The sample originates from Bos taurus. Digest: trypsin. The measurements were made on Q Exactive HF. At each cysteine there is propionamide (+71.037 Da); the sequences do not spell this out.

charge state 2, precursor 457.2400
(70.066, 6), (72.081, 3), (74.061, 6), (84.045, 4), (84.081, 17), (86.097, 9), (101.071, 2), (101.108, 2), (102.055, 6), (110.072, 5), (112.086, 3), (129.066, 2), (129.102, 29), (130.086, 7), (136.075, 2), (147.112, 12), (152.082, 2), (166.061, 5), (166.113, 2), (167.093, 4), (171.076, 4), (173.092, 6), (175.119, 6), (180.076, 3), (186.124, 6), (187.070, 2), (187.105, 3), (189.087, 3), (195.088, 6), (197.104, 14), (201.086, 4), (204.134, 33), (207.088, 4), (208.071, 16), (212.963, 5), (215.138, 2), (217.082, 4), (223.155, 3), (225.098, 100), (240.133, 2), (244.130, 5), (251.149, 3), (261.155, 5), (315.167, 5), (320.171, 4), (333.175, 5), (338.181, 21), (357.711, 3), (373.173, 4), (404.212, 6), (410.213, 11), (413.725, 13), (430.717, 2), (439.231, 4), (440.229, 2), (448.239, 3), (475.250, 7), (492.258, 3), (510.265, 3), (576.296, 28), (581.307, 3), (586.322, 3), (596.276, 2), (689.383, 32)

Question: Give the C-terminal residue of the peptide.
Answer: The residue is lysine (K).

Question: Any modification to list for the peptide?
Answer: No, there is none to report.

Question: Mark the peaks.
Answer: imm T (74.061); imm E-H2O (84.045); imm K-NH3 (84.081); imm L/I (86.097); imm K (101.108); imm E (102.055); imm H (110.072); y1-H2O (129.102); y1-NH3 (130.086); y1 (147.112); internal TA (173.092); y2-H2O (186.124); internal EG (187.070); y2-NH3 (187.105); a2 (197.104); internal AE (201.086); y2 (204.134); b2-H2O (207.088); internal IT (215.138); internal HI-CO (223.155); b2 (225.098); internal TAA (244.130); internal HI (251.149); y3-H2O (315.167); b3-H2O (320.171); y3 (333.175); b3 (338.181); internal TAAE (373.173); y4 (404.212); y8++ (413.725); b4 (439.231); parent-H2O++ (448.239); y5 (475.250); b5-H2O (492.258); b5 (510.265); y6 (576.296); b6 (581.307); y7 (689.383)

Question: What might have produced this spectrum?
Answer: SHITAAEGK
Confidence in the match: 99%
Could also be: none found

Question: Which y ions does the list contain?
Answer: y1, y2, y3, y4, y5, y6, y7 and y8.